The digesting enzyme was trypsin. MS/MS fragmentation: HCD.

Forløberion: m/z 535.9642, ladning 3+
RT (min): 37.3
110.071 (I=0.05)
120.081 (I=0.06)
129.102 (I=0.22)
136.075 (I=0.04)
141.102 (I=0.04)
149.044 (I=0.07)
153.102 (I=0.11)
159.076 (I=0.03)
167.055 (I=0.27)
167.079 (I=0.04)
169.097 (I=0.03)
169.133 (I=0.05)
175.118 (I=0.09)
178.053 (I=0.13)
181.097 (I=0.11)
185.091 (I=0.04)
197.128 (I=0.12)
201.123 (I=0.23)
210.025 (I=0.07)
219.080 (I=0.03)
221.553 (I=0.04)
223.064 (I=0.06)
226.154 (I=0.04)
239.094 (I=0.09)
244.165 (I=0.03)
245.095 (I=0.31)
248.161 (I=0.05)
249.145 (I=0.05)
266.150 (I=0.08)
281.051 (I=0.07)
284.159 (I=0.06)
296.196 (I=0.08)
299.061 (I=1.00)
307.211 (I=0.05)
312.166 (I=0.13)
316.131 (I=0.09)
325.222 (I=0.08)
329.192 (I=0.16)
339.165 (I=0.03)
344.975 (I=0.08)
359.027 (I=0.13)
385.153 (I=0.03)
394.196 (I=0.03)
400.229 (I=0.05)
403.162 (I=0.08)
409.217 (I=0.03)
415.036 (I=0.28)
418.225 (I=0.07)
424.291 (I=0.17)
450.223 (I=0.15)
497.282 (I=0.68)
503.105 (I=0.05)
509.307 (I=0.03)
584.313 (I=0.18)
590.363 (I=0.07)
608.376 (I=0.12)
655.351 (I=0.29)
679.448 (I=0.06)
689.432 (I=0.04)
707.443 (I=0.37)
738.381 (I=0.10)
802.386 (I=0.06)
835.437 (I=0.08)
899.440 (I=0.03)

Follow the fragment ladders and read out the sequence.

The precursor, m/z 535.9642 with charge state 3+, has neutral mass 1604.871 Da.

The y series is read from the C-terminus and starts from water plus a proton (19.018):
y1 175.118: +156.100 = R
y3 329.192: +154.074 = a gap, perhaps G + P
y4 400.229: +71.037 = A
y5 497.282: +97.053 = P
y6 584.313: +87.031 = S
y7 655.351: +71.038 = A
y8 802.386: +147.035 = M(+15.99)
y9 899.440: +97.054 = P
Going from the last y ion to the whole peptide (MH+): 706.44 = an open gap

With a proton (1.007) as the starting point, the b ladder from the N-terminus reads:
b2 226.154: +225.147 = a gap, perhaps K + P
b3 325.222: +99.068 = V
b4 424.291: +99.069 = V
b6 608.376: +184.085 = a gap, perhaps P + S
b7 707.443: +99.067 = V

Reading, N- to C-terminus: [gap 225.147]VV[gap 184.085]VPM(+15.99)ASPA[gap 154.074]R (unresolved stretches are given as masses).

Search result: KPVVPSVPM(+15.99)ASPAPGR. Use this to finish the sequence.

225.147: KP, 225.148 by calculation
184.085: PS, 184.085 by calculation
154.074: PG, 154.074 by calculation
Its calculated mass is 1604.871 Da, and the precursor gives 1604.871.

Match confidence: 99%
Explained peaks: y1 = 175.118, b2 = 226.154, y5^2 = 249.145, internal-PAP = 266.150, internal-VPS = 284.159, internal-PVV = 296.196, b3-H2O = 307.211, y3-NH3 = 312.166, internal-PM(+15.99)A = 316.131, b3 = 325.222, y3 = 329.192, y4 = 400.229, internal-PM(+15.99)AS = 403.162, y9-CH4SO^2 = 418.225, b4 = 424.291, y9^2 = 450.223, y5 = 497.282, y6 = 584.313, b6-H2O = 590.363, b6 = 608.376, y7 = 655.351, a7 = 679.448, b7-H2O = 689.432, b7 = 707.443, y8 = 802.386, y9-CH4SO = 835.437, y9 = 899.440